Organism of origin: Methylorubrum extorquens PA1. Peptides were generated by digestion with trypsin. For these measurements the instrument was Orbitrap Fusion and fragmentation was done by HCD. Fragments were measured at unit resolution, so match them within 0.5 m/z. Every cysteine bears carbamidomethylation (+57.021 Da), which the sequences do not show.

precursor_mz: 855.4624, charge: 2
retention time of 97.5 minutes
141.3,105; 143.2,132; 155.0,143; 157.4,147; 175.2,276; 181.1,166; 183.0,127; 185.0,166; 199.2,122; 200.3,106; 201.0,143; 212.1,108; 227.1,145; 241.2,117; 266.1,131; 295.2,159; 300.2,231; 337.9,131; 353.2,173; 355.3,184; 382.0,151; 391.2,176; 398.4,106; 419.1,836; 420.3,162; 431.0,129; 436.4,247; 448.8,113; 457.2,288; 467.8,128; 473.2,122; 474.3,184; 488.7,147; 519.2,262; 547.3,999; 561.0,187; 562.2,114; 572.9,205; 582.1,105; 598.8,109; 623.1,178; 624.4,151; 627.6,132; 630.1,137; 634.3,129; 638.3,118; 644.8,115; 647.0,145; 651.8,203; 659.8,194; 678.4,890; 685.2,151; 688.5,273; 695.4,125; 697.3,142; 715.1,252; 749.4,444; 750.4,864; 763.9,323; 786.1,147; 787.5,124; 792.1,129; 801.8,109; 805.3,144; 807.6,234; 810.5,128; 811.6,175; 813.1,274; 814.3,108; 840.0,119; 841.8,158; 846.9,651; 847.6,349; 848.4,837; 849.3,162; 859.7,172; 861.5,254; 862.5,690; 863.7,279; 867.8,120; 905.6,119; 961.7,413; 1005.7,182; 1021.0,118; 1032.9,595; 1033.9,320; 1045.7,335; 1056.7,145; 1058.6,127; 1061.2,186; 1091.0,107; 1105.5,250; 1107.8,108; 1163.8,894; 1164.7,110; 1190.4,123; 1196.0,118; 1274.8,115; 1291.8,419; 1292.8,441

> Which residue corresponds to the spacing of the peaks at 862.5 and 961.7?
A difference of 99.2 is observed; it matches valine (V), residue mass 99.1.

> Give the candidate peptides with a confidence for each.
[-17.0265]-QVAHQMAVGFLASVLR (high, 99%)

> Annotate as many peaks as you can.
y1 (175.2), a4 (391.2), b4 (419.1), y4 (474.3), b5 (547.3), b6 (678.4), y13++ (715.1), b7 (749.4), y14++ (750.4), y7-H2O (787.5), prec-H2O++ (846.9), b8 (848.4), b8 13C (849.3), y8 (862.5), y9 (961.7), y11 (1163.8), y11 13C (1164.7), y12 (1291.8)